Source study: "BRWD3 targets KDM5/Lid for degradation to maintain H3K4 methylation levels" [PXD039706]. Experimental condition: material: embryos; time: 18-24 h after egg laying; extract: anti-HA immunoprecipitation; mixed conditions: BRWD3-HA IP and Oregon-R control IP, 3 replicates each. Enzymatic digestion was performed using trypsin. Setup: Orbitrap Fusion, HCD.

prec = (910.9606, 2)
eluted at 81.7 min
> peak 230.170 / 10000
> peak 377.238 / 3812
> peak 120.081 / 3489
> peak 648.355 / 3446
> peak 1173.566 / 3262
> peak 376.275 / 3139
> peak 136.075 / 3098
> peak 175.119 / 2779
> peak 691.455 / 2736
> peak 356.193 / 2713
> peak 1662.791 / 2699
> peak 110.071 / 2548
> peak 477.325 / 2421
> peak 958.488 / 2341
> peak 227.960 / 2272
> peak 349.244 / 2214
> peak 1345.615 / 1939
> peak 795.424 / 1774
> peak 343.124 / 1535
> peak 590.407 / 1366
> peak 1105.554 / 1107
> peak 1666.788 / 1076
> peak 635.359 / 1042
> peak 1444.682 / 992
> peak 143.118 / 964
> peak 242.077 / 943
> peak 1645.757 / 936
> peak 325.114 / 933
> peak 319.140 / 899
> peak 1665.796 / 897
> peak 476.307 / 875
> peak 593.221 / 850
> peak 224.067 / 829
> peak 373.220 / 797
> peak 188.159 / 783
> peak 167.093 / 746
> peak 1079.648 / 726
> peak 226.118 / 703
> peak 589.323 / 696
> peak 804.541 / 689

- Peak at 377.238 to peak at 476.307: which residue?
  The residue matching the gap of 99.069 is valine (V), residue mass 99.068.

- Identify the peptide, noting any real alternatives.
  (+229.16)-FVGDFYFASNAPTR (prob. 0.99)

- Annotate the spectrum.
  230.170 = cleaved tag, 377.238 = b1, 120.081 = imm. F, 648.355 = b4, 1173.566 = y10, 136.075 = imm. Y, 175.119 = y1, 356.193 = y3-NH3, 958.488 = b6, 349.244 = a1, 1345.615 = y12, 795.424 = b5, 1105.554 = b7, 1444.682 = y13, 476.307 = b2, 373.220 = y3

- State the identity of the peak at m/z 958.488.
  m/z 958.488, ion b6, the first 6 residues (FVGDFY), charge 1+.

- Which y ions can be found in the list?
  y1, y3, y10, y12 and y13.

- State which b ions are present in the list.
  b1, b2, b4, b5, b6 and b7.